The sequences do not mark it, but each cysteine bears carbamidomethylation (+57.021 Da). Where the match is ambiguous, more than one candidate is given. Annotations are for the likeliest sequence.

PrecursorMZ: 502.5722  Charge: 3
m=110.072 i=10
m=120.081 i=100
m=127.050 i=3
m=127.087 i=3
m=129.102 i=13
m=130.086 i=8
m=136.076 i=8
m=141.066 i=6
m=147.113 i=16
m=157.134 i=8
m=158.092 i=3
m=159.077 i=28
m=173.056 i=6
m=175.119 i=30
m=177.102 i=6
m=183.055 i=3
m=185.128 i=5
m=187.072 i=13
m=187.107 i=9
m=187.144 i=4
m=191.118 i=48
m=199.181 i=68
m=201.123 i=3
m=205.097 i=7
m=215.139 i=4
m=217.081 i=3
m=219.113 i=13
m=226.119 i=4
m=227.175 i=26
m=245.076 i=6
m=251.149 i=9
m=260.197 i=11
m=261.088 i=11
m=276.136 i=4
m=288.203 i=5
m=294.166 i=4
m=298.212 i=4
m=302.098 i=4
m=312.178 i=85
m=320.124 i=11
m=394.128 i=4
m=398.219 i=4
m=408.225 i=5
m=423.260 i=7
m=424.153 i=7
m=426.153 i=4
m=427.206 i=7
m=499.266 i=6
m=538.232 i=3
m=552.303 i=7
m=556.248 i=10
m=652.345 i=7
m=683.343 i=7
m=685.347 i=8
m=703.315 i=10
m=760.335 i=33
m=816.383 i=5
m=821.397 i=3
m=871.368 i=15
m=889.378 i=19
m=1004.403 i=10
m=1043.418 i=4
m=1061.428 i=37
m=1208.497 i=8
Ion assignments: y1 +R (175.119), y2 +H (312.178), y3 +D (427.206), y4 +E (556.248), y5 +F (703.315), y6 +G (760.335), y7 +E (889.378), y8 +D (1004.403), y9 +G (1061.428), y10 +F (1208.497), b2 +LL (227.175), b3 +A (298.212), y1-NH3 (158.092), y2-H2O (294.166), y4-H2O (538.232), y7-H2O (871.368), y9-H2O (1043.418), a2 (199.181), internal LA-CO (157.134), internal EG-CO (159.077), internal GD (173.056), internal FG-CO (177.102), internal LA (185.128), internal EG (187.072), internal AF-CO (191.118), internal FG (205.097), internal DE-CO (217.081), internal AF (219.113), internal DE (245.076), internal AFG (276.136), internal GDE (302.098), internal FGD (320.124), immonium H (110.072), immonium F (120.081)
Best candidate: LLAFGDEGFEDHR [99%]
Elemental formula: C67H96N18O22
Precursor error: +0.1 ppm
Share of listed intensity explained: 77%
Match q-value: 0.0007
Precursor neutral mass: 1504.695 Da
Cleavage: one end was not made by the enzyme

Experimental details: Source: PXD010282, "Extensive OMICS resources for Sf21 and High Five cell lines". The study covers Spodoptera frugiperda and Trichoplusia ni. The sample: strain: Sf21; material: cells; extract: tryptic peptides, high pH reversed-phase prefractionated; method: MaxQuant Andromeda peak list, HCD FTMS. For digestion, trypsin was used. Charge deconvolution was applied to those fragments whose charge was readable.